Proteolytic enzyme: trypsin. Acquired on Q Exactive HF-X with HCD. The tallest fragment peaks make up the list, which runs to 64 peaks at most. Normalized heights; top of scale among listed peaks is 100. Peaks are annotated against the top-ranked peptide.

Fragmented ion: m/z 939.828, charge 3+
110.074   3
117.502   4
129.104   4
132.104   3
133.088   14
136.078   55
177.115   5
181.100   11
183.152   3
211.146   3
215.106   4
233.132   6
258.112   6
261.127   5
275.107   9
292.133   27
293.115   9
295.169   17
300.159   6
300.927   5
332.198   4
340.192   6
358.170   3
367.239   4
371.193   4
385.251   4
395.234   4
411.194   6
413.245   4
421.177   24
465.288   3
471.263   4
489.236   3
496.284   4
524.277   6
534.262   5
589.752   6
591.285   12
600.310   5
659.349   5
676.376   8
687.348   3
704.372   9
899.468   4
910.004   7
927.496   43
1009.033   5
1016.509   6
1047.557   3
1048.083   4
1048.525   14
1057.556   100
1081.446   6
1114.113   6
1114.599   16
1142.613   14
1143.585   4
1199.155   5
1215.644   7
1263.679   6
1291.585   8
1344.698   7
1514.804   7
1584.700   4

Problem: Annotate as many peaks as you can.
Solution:
  332.198 y3
  1114.599 y10
  1215.644 y11
  1344.698 y12
  1514.804 y14
  927.496 y17 2+
  1009.033 y18 2+
  1057.556 y19 2+
  1142.613 y21 2+
  1199.155 y22 2+
  1263.679 y23 2+
  292.133 b2
  421.177 b3
  534.262 b4
  591.285 b5
  704.372 b6
  129.104 y1-H2O
  275.107 b2-NH3
  687.348 b6-NH3
  676.376 a6
  183.152 int IP-CO
  211.146 int IP
  233.132 int PY-CO
  258.112 int QE
  261.127 int PY
  300.159 int ELG
  340.192 int PLE
  413.245 int ELGI
  600.310 int PYPLE
  136.078 imm Y

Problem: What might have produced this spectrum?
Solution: YQELGIPYPLEGIETPATERVENAK
Estimated confidence: 99%

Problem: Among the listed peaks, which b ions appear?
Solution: b2, b3, b4, b5 and b6.